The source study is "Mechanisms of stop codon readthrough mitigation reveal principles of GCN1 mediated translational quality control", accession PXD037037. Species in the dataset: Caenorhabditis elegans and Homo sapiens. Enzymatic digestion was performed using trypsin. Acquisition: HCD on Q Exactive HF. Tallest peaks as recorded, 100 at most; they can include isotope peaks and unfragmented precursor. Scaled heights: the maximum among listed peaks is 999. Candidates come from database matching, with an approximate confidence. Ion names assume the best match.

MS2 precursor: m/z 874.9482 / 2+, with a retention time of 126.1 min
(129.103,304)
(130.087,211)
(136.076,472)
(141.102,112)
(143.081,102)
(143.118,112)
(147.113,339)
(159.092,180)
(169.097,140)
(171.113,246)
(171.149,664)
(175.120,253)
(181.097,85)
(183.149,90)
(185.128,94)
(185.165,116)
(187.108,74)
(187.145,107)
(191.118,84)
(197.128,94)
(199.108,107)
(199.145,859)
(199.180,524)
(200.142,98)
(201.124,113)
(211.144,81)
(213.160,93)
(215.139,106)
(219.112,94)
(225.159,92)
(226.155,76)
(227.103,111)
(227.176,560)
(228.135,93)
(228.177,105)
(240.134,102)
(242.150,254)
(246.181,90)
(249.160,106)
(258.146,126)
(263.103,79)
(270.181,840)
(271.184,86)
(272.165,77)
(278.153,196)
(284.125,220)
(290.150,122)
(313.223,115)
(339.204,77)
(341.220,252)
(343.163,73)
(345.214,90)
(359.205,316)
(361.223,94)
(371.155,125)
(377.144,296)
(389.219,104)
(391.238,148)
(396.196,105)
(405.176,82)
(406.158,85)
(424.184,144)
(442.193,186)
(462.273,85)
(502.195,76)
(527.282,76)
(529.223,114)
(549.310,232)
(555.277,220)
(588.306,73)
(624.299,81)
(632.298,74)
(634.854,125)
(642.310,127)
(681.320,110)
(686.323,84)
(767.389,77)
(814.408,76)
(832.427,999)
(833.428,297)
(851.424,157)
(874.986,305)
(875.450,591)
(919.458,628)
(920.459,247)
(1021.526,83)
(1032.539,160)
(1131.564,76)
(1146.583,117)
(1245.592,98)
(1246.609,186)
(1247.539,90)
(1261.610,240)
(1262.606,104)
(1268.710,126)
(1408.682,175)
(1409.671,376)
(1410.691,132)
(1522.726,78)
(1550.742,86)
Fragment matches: 147.113 -> y1 +K; 278.153 -> y2 +M; 391.238 -> y3 +I; 462.273 -> y4 +A; 549.310 -> y5 +S; 832.427 -> y8 +PGE; 919.458 -> y9 +S; 1032.539 -> y10 +L; 1146.583 -> y11 +N; 1261.610 -> y12 +D; 1408.682 -> y13 +F; 1550.742 -> y15 +AA; 199.145 -> b2 +VV; 270.181 -> b3 +A; 341.220 -> b4 +A; 129.103 -> y1-H2O; 130.087 -> y1-NH3; 814.408 -> y8-H2O; 171.149 -> a2; 313.223 -> a4; 242.150 -> int VAA; 284.125 -> int PGE; 290.150 -> int AAF; 343.163 -> int DNL; 371.155 -> int SPGE; 377.144 -> int FDN; 389.219 -> int VAAF; 405.176 -> int AAFD; 442.193 -> int PGESA; 555.277 -> int PGESAI; 271.184 -> b3 isotope; 833.428 -> y8 isotope; 920.459 -> y9 isotope; 1262.606 -> y12 isotope
First choice: VVAAFDNLSPGESAIMK [confident]
Mods: none; Monoisotopic mass: 1747.8815 Da; Precursor mass error: +0.2 ppm; Backbone bonds with an ion: 13 of 16; Species: Caenorhabditis elegans; Order taken from the database: P10-E12